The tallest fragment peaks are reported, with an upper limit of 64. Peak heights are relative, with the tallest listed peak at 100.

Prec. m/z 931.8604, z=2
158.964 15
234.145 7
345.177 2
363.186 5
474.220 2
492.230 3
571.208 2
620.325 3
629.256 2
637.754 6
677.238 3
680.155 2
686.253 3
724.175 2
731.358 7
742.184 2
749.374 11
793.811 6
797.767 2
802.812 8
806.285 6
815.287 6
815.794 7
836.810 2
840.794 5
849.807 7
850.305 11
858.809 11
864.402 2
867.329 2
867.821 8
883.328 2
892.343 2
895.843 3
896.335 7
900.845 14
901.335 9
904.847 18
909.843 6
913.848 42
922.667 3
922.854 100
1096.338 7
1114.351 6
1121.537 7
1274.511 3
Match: EETNDDKEDEKEESK, carrying a calcium ion in place of two protons (+37.947 Da) at an undetermined site
Posterior probability: 0.90
Annotation: 234.145: y2, 345.177: y3-H2O, 363.186: y3, 474.220: y4-H2O, 492.230: y4, 571.208: b5-H2O, 620.325: y5, 637.754: y10²⁺, 677.238: b11-H2O²⁺, 686.253: b11²⁺, 724.175: b6-H2O, 731.358: y6-H2O, 742.184: b6, 749.374: y6, 793.811: y13-H2O²⁺, 802.812: y13²⁺, 806.285: b13-H2O²⁺, 815.287: b13²⁺, 815.794: b13²⁺ isotope, 849.807: b14-H2O²⁺, 850.305: b14-NH3²⁺, 858.809: b14²⁺, 864.402: y7, 867.329: y14²⁺, 922.854: precursor-H2O²⁺, 1096.338: b9-H2O, 1114.351: b9, 1121.537: y9, 1274.511: y10

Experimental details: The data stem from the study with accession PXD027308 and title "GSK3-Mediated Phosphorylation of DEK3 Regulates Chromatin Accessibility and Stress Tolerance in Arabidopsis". The sample was obtained from Arabidopsis thaliana. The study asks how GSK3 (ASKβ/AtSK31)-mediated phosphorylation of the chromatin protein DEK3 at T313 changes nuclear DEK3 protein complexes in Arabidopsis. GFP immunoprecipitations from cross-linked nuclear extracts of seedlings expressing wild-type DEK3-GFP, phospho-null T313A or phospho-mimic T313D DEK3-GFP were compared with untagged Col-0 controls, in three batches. Conditions of this sample: material: seedling nuclei; time: 10 days old; treatment: GFP immunoprecipitation; extract: anti-GFP pull-down of cross-linked nuclear extract. Enzyme: trypsin. Run on Q Exactive, fragmented with HCD.